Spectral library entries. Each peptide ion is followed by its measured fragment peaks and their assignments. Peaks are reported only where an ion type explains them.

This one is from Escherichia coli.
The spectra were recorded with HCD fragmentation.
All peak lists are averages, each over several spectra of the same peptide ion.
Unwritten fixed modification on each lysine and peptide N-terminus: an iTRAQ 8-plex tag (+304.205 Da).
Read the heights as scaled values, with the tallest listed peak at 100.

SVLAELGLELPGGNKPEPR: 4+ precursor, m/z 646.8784
102.056 38 immonium E
143.119 27 int LG-CO
171.114 31 int LG
175.120 15 y1
201.089 14 int AE
215.141 16 int EL-CO
243.136 14 int EL
255.148 10 y2-NH3
272.174 59 y2
300.158 20 int ELG
305.212 15 intact tag
392.245 19 b1
463.320 6 a2
473.304 9 b2-H2O
491.315 40 b2
498.271 21 y4
579.833 12 y8²⁺
604.400 45 b3
628.361 100 y9²⁺
675.438 35 b4
684.904 17 y10²⁺
749.424 9 y11²⁺
758.452 6 int PGGNK
804.482 65 b5
834.480 12 y13²⁺
917.569 10 b6
974.588 33 b7
1158.662 6 y8
1216.721 5 b9
1255.715 26 y9
How sure: high

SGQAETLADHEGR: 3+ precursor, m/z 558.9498
101.072 24 immonium Q
102.056 56 immonium E
110.072 75 immonium H
175.120 23 y1
232.141 52 y2
249.626 18 y4²⁺
305.210 22 intact tag
324.130 11 int ADH
342.658 12 y6²⁺
361.184 20 y3
392.243 35 b1
449.265 36 b2
498.244 100 y4
549.330 16 a3
577.324 88 b3
613.271 35 y5
620.366 13 a4
648.361 48 b4
684.308 63 y6
777.404 31 b5
797.391 28 y7
860.442 16 b6-H2O
878.450 15 b6
898.443 30 y8
How sure: high